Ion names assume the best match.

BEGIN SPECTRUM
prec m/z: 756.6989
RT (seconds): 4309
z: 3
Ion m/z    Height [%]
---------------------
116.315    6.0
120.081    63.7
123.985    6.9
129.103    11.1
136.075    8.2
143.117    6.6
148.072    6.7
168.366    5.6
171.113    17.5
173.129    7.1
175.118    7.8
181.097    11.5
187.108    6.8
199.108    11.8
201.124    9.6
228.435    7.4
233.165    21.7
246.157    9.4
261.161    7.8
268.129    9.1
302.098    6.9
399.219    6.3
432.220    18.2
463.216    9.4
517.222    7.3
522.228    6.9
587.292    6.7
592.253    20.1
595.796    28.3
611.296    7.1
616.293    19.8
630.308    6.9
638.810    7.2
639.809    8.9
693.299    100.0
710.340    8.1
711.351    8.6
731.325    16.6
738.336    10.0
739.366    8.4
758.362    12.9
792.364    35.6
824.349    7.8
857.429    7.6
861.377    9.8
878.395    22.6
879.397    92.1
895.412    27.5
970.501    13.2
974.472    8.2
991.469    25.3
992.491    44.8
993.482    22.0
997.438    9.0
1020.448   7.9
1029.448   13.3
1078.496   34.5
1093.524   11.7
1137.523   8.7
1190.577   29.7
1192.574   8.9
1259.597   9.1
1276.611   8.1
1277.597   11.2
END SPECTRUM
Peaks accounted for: 175.118 (y1 +R) | 246.157 (y2 +A) | 432.220 (y4 +GE) | 592.253 (y5 +C[+57.0215]) | 693.299 (y6 +T) | 792.364 (y7 +V) | 879.397 (y8 +S) | 992.491 (y9 +L) | 1093.524 (y10 +T) | 1190.577 (y11 +P) | 595.796 (y11++) | 1277.597 (y12 +S) | 517.222 (b5) | 616.293 (b6 +V) | 731.325 (b7 +D) | 878.395 (b8 +F) | 991.469 (b9 +L) | 1078.496 (b10 +S) | 1276.611 (b12 +PT) | 638.810 (b12++) | 974.472 (y9-H2O) | 587.292 (y11-NH3++) | 630.308 (y12-H2O++) | 199.108 (b2-NH3) | 861.377 (b8-NH3) | 1259.597 (b12-NH3) | 143.117 (int. AV-CO) | 171.113 (int. AV) | 173.129 (int. LS-CO) | 187.108 (int. SV) | 201.124 (int. LS) | 233.165 (int. FL-CO) | 261.161 (int. FL) | 302.098 (int. DDA) | 463.216 (int. DFLS) | 120.081 (imm(F))
Possible identities:
* SKDDAVDFLSPTLSVTC[+57.0215]GEAR, probability 99%
Formula: C95H154N26O36S
Theoretical neutral mass: 2267.0740 Da
Precursor mass error: +0.4 ppm
Intensity explained: 73%
Bond coverage: 15 of 20
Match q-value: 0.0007
Source protein: Sp110 nuclear body protein (Sp110, Q3KRF1)
Location: 383-403
Taxon: Rattus norvegicus
Measured neutral mass: 2267.075 Da
Residues whose order the peaks leave open: S1-A5, G18-E19

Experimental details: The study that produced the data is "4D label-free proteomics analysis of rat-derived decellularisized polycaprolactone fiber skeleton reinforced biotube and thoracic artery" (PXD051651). The sample was prepared from Rattus norvegicus. The sample: material: decellularized polycaprolactone fiber reinforced biotube. Proteolysis was carried out with trypsin. Mass spectrometer: Orbitrap Fusion. Fragmentation method: HCD.